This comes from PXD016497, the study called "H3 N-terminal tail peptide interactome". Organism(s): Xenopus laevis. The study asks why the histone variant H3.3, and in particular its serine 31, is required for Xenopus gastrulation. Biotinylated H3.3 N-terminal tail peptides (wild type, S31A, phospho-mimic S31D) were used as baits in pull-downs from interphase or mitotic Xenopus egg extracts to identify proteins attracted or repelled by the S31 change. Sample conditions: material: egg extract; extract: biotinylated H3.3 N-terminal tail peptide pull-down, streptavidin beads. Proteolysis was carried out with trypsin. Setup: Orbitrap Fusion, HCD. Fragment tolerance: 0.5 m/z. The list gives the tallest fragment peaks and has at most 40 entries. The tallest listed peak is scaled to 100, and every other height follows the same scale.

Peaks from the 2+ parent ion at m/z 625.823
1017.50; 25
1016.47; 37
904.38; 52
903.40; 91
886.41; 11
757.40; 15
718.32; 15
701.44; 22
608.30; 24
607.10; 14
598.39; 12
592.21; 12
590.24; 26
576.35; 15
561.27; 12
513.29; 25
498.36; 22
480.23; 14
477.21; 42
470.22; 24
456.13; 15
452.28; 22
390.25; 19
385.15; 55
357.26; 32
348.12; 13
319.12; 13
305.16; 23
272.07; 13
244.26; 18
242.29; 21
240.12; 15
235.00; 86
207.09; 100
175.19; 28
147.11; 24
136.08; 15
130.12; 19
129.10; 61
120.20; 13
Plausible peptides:
#1 SFIGQQLSAGDK (very strong, 99%)
Theoretical neutral mass: 1249.6303 Da | Cleavages seen: 8 of 11 | Neutral mass: 1249.631 Da | Residues whose order the peaks leave open: S1-F2, G4-Q5, G10-D11
Ion assignments:
| m/z | ion |
|---|---|
| 129.10 | y1-H2O |
| 147.11 | y1 |
| 207.09 | a2 |
| 235.00 | b2 |
| 319.12 | y3 |
| 348.12 | b3 |
| 390.25 | y4 |
| 452.28 | y9++ |
| 477.21 | y5 |
| 590.24 | y6 |
| 718.32 | y7 |
| 757.40 | b7-NH3 |
| 886.41 | y9-NH3 |
| 903.40 | y9 |
| 904.38 | y9 isotope |
| 1016.47 | y10 |
| 1017.50 | y10 isotope |